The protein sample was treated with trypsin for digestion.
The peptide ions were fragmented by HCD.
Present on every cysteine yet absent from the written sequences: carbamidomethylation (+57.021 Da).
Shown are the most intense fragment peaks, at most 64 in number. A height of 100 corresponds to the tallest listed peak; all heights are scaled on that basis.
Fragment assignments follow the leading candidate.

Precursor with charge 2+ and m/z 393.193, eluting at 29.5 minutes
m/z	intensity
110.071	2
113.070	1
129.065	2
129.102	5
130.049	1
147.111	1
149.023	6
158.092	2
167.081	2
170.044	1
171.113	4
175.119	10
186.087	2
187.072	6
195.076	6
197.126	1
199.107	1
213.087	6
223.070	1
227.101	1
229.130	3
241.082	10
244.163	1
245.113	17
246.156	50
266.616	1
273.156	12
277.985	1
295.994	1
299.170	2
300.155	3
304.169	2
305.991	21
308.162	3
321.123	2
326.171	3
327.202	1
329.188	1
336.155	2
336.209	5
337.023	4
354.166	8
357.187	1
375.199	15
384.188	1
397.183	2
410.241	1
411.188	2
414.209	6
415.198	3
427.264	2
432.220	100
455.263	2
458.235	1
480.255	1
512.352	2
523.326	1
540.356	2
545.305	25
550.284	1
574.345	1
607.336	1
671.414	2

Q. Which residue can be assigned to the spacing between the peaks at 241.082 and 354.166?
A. The residue mass of leucine or isoleucine (L/I) is 113.084, which matches the gap of 113.084.

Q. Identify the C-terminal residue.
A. Arginine (R)

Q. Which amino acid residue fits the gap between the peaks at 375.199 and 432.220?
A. Gap of 57.021 observed, consistent with residue mass 57.021 for glycine (G).

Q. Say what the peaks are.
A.
* 175.119 = y1 +R
* 246.156 = y2 +A
* 375.199 = y3 +E
* 432.220 = y4 +G
* 545.305 = y5 +L
* 273.156 = y5^2
* 241.082 = b2 +[-17.0265]-QE
* 354.166 = b3 +L
* 411.188 = b4 +G
* 158.092 = y1-NH3
* 229.130 = y2-NH3
* 357.187 = y3-H2O
* 414.209 = y4-H2O
* 415.198 = y4-NH3
* 223.070 = b2-H2O
* 336.155 = b3-H2O
* 213.087 = a2
* 326.171 = a3
* 384.188 = p-H2O^2
* 171.113 = LG internal
* 187.072 = GE internal
* 300.155 = ELG internal

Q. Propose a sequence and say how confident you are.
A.
1. [-17.0265]-QELGEAR - 99%

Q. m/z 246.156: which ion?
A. The peak at m/z 246.156 belongs to y2, i.e. the last 2 residues (AR), charge 1+.